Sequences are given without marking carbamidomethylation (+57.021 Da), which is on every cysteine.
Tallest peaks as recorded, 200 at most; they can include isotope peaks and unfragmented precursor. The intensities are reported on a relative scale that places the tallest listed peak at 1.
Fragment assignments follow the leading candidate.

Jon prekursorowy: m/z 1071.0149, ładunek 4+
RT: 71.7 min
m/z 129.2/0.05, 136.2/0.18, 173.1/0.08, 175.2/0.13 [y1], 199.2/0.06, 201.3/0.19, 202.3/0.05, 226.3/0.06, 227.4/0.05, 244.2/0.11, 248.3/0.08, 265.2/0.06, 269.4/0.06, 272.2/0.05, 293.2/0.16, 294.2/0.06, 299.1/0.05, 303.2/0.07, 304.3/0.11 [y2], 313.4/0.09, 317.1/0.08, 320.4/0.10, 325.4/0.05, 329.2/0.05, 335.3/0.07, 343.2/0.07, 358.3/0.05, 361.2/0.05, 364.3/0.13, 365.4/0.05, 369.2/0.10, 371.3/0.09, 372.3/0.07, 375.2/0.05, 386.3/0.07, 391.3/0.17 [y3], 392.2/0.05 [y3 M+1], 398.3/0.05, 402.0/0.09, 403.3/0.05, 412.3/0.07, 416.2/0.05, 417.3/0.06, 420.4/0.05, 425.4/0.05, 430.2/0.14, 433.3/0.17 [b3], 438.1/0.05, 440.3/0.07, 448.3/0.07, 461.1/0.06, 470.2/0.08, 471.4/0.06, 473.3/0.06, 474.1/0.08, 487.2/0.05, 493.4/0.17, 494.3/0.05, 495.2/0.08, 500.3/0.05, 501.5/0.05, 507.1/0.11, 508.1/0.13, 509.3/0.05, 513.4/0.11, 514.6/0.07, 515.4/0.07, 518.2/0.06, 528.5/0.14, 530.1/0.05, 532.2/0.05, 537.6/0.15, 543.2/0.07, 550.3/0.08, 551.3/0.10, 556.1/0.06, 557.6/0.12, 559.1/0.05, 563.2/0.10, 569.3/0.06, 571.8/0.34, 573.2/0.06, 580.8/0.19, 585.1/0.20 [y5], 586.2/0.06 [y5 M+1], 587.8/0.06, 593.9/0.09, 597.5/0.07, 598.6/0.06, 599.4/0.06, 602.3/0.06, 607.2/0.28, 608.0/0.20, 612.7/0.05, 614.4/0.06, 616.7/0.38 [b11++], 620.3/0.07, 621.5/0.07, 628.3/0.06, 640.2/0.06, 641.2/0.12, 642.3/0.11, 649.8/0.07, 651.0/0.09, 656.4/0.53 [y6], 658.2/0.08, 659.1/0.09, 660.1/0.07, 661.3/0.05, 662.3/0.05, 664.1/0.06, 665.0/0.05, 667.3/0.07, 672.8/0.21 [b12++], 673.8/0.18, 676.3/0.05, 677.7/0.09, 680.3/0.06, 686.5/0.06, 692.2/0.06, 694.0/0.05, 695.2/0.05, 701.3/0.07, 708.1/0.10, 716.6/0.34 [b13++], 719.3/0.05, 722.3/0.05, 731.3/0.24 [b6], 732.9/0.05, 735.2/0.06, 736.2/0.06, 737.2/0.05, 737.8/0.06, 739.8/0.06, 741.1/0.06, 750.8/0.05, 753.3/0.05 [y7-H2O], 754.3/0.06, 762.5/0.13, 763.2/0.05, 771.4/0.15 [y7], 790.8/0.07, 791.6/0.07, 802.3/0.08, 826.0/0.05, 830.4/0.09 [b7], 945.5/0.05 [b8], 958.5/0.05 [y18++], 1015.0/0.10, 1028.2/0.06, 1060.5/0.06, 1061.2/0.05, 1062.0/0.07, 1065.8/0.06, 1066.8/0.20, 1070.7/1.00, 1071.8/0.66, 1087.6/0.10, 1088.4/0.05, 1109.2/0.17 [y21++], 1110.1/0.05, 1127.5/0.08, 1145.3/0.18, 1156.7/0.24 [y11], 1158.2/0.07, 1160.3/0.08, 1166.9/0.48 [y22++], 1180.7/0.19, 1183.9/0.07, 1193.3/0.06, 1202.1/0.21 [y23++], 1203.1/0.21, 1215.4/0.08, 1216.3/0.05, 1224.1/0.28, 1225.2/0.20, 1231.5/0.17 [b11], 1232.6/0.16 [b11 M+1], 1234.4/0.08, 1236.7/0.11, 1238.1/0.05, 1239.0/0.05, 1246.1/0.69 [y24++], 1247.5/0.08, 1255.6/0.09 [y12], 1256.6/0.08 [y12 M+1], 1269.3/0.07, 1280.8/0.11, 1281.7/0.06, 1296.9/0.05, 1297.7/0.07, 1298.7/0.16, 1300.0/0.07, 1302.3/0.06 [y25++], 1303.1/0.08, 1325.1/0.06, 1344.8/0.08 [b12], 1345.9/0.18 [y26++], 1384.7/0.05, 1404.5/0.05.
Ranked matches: {"YRLPSNVDQSALSCSLSADGMLTFSGPK[+43.0058]VQSGLDAGHSER": 0.80}

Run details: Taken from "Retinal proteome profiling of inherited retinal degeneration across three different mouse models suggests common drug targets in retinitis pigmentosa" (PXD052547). Source organism: Mus musculus. Digestion enzyme: trypsin. Which instrument and fragmentation? Orbitrap Fusion Lumos and HCD. Fragments were measured at unit resolution, so match them within 0.5 m/z.